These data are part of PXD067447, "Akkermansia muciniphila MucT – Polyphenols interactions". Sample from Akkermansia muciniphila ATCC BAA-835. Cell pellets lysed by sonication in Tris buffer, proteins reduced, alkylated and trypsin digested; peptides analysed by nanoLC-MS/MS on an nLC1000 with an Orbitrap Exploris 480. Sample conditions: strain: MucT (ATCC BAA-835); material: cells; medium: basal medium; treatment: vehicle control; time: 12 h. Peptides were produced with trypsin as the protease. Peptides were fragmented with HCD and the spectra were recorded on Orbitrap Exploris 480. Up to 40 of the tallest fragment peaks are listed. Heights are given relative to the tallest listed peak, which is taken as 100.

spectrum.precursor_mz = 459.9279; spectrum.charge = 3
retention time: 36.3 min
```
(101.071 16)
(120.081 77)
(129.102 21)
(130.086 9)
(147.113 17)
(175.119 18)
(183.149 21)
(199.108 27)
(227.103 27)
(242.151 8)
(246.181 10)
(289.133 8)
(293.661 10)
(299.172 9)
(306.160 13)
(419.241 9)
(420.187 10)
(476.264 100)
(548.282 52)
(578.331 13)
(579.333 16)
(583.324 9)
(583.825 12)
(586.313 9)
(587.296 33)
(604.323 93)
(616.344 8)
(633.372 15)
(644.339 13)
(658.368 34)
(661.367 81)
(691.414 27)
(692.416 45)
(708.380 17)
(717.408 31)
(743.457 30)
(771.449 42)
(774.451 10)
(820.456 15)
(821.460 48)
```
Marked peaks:
  101.071 imm. Q
  120.081 imm. F
  175.119 y1
  242.151 int. LQ
  289.133 y2-NH3
  299.172 int. LQG
  306.160 y2
  419.241 y3
  420.187 int. NSFA
  476.264 y4
  548.282 b5
  587.296 y5-NH3
  604.323 y5
  633.372 a6
  644.339 b6-NH3
  661.367 b6
  717.408 y6
  774.451 b7
What it could be:
  KNSFAILQGLMR - 99%
Modified residues: none
Elemental formula: C61H104N18O16S
Calculated mass: 1376.7598 Da
Share of listed intensity explained: 56%
Precursor neutral mass: 1376.762 Da
Order not fixed by the main ion series: K1-A5